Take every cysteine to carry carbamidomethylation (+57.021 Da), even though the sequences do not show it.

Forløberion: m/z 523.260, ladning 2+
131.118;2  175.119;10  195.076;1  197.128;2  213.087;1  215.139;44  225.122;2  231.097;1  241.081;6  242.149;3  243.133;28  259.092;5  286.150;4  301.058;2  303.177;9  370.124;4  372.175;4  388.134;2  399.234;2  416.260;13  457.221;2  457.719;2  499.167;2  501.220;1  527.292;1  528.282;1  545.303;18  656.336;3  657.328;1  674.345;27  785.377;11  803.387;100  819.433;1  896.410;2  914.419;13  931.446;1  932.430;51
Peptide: IQ[+0.9840]EEELQR (0.99)
Modifications: deamidation on Q2; Share of listed intensity explained: 95%; Backbone bonds with an ion: 7 of 7; Precursor neutral mass: 1044.505 Da
Ion assignments: [(803.387, "y6"), (932.430, "y7"), (215.139, "a2"), (243.133, "b2"), (674.345, "y5"), (545.303, "y4"), (416.260, "y3"), (914.419, "y7-H2O"), (785.377, "y6-H2O"), (175.119, "y1"), (303.177, "y2"), (241.081, "internal Q[+0.9840]E-H2O"), (259.092, "internal Q[+0.9840]E"), (286.150, "y2-NH3"), (370.124, "internal Q[+0.9840]EE-H2O"), (372.175, "b3"), (242.149, "internal LQ"), (656.336, "y5-H2O"), (399.234, "y3-NH3"), (388.134, "internal Q[+0.9840]EE"), (225.122, "b2-H2O"), (528.282, "y4-NH3"), (527.292, "y4-H2O"), (501.220, "b4"), (231.097, "internal Q[+0.9840]E-CO")]

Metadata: This sample is of Homo sapiens origin. The proteins underwent trypsin digestion. Precursors were fragmented using HCD.